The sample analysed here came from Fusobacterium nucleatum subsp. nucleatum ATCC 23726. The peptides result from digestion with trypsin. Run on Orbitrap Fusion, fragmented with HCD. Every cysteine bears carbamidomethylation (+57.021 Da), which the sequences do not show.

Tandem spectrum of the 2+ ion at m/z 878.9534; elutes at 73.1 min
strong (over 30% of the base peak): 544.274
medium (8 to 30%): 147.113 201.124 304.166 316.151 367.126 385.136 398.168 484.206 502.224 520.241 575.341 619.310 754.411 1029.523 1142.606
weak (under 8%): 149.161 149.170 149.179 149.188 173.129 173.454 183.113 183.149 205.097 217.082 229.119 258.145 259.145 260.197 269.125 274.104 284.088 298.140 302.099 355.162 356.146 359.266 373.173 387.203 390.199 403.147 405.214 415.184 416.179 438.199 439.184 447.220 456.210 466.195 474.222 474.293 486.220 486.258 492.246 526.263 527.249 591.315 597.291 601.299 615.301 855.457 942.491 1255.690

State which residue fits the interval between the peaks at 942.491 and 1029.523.
The difference is 87.032, which corresponds to serine (S), residue mass 87.032.

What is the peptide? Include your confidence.
EGDTVIISSTPIPGNEK - very high, 99%

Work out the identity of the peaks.
- y1, 147.113
- int. TV-CO, 173.129
- int. TV-H2O, 183.113
- int. TV, 201.124
- int. DT, 217.082
- y2-H2O, 258.145
- int. PGN, 269.125
- a3, 274.104
- b3-H2O, 284.088
- int. DTV-H2O, 298.140
- b3, 302.099
- int. DTV, 316.151
- y3-NH3, 373.173
- b4-H2O, 385.136
- y3, 390.199
- int. PGNE, 398.168
- b4, 403.147
- y4, 447.220
- b5-H2O, 484.206
- y5-H2O, 526.263
- y5-NH3, 527.249
- y5, 544.274
- b6-H2O, 597.291
- b6, 615.301
- y7, 754.411
- y8, 855.457
- y9, 942.491
- y10, 1029.523
- y11, 1142.606
- y12, 1255.690

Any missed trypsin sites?
No site was missed.

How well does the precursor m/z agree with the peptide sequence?
Calc. m/z 878.9518, error +1.8 ppm.